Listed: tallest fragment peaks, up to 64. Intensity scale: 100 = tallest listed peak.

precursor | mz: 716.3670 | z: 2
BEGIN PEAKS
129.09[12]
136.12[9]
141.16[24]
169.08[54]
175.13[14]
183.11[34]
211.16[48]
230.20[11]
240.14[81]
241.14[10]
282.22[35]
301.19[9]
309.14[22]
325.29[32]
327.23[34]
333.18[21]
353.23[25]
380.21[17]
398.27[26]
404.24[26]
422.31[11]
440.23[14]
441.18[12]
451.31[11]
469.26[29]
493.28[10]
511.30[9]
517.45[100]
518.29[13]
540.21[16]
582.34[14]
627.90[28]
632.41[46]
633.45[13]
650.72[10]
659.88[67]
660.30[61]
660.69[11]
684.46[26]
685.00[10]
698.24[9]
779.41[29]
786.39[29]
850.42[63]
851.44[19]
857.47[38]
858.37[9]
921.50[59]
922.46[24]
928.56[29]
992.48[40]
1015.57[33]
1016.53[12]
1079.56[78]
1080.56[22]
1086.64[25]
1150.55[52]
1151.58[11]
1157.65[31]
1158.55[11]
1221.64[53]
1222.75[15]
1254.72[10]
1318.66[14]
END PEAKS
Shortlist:
  IPAASAAAM(+15.99)N(+0.98)LASAR - 0.98
Mods: oxidation on M9 and deamidation on N10
Elemental formula: C59H102N18O21S
Bonds covered: 13 of 14
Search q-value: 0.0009
Protein: Serine/arginine repetitive matrix protein 2 (Srrm2, Q8BTI8)
Protein's organism: Mus musculus
Order not shown by the fragments: S13-A14
Ion assignments:
- y1 +R, 175.13
- y3 +SA, 333.18
- y4 +A, 404.24
- y5 +L, 517.45
- y6 +N(+0.98), 632.41
- y7 +M(+15.99), 779.41
- y8 +A, 850.42
- y9 +A, 921.50
- y10 +A, 992.48
- y11 +S, 1079.56
- y11++, 540.21
- y12 +A, 1150.55
- y13 +A, 1221.64
- y14 +P, 1318.66
- y14++, 659.88
- b2 +IP, 211.16
- b3 +A, 282.22
- b4 +A, 353.23
- b5 +S, 440.23
- b6 +A, 511.30
- b7 +A, 582.34
- b5-H2O, 422.31
- b6-H2O, 493.28
- a2, 183.11
- a4, 325.29
- y5 isotope, 518.29
- y6 isotope, 633.45
- y8 isotope, 851.44
- y9 isotope, 922.46
- y11 isotope, 1080.56
- y12 isotope, 1151.58
- y13 isotope, 1222.75

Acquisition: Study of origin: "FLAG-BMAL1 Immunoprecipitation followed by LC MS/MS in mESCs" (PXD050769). Sample organism: Mus musculus. Conditions of this sample: strain: embryonic stem cells; material: nuclear extract; genotype: FLAG-BMAL1 expressing; treatment: anti-FLAG immunoprecipitation; extract: anti-FLAG pull-down, on-bead tryptic digest. The peptides result from digestion with trypsin. Note that the data were acquired on LTQ Orbitrap with HCD fragmentation. Fragments were measured at unit resolution, so match them within 0.5 m/z.